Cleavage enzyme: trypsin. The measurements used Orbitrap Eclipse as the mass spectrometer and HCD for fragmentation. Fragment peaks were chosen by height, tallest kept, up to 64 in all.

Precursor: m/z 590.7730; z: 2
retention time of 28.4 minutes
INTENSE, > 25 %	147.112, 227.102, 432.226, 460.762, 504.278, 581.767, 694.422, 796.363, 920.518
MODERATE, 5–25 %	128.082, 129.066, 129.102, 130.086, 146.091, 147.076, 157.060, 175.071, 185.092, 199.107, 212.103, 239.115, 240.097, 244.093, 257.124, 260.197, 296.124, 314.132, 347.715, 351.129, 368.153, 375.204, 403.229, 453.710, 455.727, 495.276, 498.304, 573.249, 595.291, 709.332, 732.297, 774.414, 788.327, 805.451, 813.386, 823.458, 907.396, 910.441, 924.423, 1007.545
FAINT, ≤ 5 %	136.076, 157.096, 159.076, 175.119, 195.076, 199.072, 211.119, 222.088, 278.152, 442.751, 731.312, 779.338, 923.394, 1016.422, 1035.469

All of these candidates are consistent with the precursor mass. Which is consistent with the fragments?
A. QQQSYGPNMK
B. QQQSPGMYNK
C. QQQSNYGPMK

Candidate C: QQQSNYGPMK.

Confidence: 99%
Fragment assignments:
  581.767 precursor-H2O++
  147.112 y1
  796.363 y7
  432.226 y4
  129.102 y1-H2O
  240.097 b2-NH3
  375.204 y3
  924.423 y8
  907.396 y8-NH3
  130.086 y1-NH3
  595.291 y5
  709.332 y6
  788.327 b7-H2O
  239.115 b2-H2O
  257.124 b2
  368.153 b3-NH3
  732.297 b6-NH3
  453.710 y8-H2O++
  136.076 immonium Y
  278.152 y2
  1016.422 b9-H2O
  779.338 y7-NH3
  731.312 b6-H2O